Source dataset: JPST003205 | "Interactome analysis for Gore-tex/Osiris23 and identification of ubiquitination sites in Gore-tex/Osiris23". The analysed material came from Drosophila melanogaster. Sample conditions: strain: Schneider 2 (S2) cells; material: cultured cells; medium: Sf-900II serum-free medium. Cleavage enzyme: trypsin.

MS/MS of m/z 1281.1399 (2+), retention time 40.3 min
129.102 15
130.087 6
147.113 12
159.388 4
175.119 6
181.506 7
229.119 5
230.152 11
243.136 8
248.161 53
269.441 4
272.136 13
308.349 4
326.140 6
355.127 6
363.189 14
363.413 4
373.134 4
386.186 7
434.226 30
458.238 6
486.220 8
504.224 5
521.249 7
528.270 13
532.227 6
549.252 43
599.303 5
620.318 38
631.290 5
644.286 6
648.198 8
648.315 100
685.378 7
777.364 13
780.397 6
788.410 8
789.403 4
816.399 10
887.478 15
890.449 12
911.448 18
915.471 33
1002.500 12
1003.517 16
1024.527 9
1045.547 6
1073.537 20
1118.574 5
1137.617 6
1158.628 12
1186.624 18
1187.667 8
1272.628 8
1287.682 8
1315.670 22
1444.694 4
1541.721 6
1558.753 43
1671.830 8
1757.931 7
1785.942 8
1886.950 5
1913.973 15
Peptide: RDNYVPAVSALEQDIIEVDADTK, 99%
Modifications: none; Calculated monoisotopic mass: 2560.2657 Da; Share of listed intensity explained: 71%; Bond coverage: 16 of 22; Protein: Small ribosomal subunit protein eS17 (RpS17, P17704); Residues: 81-103; Protein's organism: Drosophila melanogaster; Order taken from the database: R1-D2, N3-V5, P6-A7, Q13-D14, V18-D19
Explained peaks: y1-H2O+ = 129.10, y1-NH3+ = 130.09, y1+ = 147.11, internal-DI = 229.12, y2-H2O+ = 230.15, internal-LE = 243.14, y2+ = 248.16, b2+ = 272.14, internal-EQD-H2O = 355.13, y3+ = 363.19, internal-EQD = 373.13, y4+ = 434.23, internal-LEQD = 486.22, y5-NH3+ = 532.23, a5+ = 620.32, b5-NH3+ = 631.29, b5+ = 648.32, y7+ = 777.36, y14++ = 780.40, a7+ = 788.41, b7+ = 816.40, a8+ = 887.48, y8+ = 890.45, b8+ = 915.47, b9+ = 1002.50, a10+ = 1045.55, b10+ = 1073.54, a11+ = 1158.63, b11+ = 1186.62, precursor-NH3++ = 1272.63, b12+ = 1315.67, b14-NH3+ = 1541.72, b14+ = 1558.75, b15+ = 1671.83, b17+ = 1913.97